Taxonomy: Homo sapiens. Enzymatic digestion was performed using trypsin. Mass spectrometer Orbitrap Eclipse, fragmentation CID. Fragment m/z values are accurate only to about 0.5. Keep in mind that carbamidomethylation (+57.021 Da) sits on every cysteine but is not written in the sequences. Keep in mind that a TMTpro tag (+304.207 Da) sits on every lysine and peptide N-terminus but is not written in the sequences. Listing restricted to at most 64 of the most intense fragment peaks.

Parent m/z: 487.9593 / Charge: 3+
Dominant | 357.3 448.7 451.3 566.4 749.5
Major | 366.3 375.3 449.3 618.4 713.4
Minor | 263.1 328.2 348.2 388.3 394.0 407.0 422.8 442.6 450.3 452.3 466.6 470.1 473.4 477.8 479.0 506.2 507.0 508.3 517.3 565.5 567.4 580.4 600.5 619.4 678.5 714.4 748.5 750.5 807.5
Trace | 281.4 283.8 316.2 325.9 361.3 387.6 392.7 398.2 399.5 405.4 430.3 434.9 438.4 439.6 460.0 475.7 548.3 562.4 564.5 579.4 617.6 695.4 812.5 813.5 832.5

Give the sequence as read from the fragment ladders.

A precursor at m/z 487.9593 with charge 3+ means a neutral mass of 1460.856 Da.

y-ion ladder, read starting at the C-terminus, from H2O plus a proton (19.018):
y1 451.3: +432.3 = K(+304.21)
y2 566.4: +115.1 = D
y3 713.4: +147.0 = F
Mass difference, last y ion to MH+: 748.5 = a gap (residues unknown)

b series, read from the N-terminus, beginning at a proton (1.007):
b2 517.3: +516.3 = perhaps D + P, or L/I + V, after taking off the terminal +304.21 (order unknown)
b3 618.4: +101.1 = T
b4 749.5: +131.1 = M
Delta mass, final b ion to full peptide (MH+ minus water): 694.4 = a gap (residues unknown)

That gives <gap 516.3>TMFDK; these steps do not settle the rest.

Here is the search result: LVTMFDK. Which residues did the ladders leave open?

Gap 516.3 -> (+304.21)-LV (516.360)
The whole peptide comes to 1460.856 Da, against 1460.856 measured.

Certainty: 99%
Interpreted peaks:
| m/z | ion |
|---|---|
| 566.4 | y2 |
| 749.5 | b4 |
| 448.7 | b5++ |
| 357.3 | y3++ |
| 451.3 | y1 |
| 366.3 | b4-H2O++ |
| 618.4 | b3 |
| 713.4 | y3 |
| 375.3 | b4++ |
| 750.5 | b4 13C |
| 567.4 | y2 13C |
| 422.8 | y4++ |
| 600.5 | b3-H2O |
| 506.2 | b6++ |
| 517.3 | b2 |
| 452.3 | y1 13C |
| 473.4 | y5++ |
| 714.4 | y3 13C |
| 619.4 | b3 13C |
| 695.4 | y3-H2O |
| 548.3 | y2-H2O |